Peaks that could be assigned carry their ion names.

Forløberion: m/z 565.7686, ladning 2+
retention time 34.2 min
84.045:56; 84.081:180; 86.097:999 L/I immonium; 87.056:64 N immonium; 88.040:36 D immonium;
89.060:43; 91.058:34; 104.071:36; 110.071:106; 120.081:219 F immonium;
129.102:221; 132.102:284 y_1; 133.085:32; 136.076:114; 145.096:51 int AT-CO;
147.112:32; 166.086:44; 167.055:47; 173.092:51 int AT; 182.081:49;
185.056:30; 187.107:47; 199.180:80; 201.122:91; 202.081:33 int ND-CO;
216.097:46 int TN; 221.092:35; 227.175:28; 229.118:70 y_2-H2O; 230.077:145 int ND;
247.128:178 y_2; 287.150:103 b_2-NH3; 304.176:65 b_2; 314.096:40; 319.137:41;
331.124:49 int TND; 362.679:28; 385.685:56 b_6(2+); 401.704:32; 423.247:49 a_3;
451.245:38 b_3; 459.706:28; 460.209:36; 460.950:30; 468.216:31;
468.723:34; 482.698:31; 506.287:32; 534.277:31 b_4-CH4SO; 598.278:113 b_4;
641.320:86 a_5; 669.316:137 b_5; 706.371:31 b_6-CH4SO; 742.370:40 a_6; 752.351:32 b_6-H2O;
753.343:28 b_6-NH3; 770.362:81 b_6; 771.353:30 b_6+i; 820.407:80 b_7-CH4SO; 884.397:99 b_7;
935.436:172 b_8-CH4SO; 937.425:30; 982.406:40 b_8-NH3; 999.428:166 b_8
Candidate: FRFM[+15.9949]ATNDL (very strong, 99%)
Molecular formula: C50H75N13O15S | Explained intensity: 69% | Protein: Cullin-associated NEDD8-dissociated protein 1 (CAND1, Q86VP6) | Location: 22-30 | Organism: Homo sapiens

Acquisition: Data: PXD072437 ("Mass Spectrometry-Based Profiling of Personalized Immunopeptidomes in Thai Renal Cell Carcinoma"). Sample source (organism): Homo sapiens. Immunopeptidomes of renal cell carcinoma tumours from 13 patients were profiled to find tumour-specific HLA class I ligands and neoantigens. Patient exome sequencing gave personalised protein databases. Peptides were identified by database search and de novo sequencing, and each tumour's peptides were fractionated and run as a fraction series. Sample conditions: material: kidney tumour tissue; clinical group: renal cell carcinoma; extract: HLA class I immunopeptides (W6/32 immunoprecipitation); fraction: 5. Which protease was used? None; the peptides were measured undigested. Source instrument: Q Exactive HF.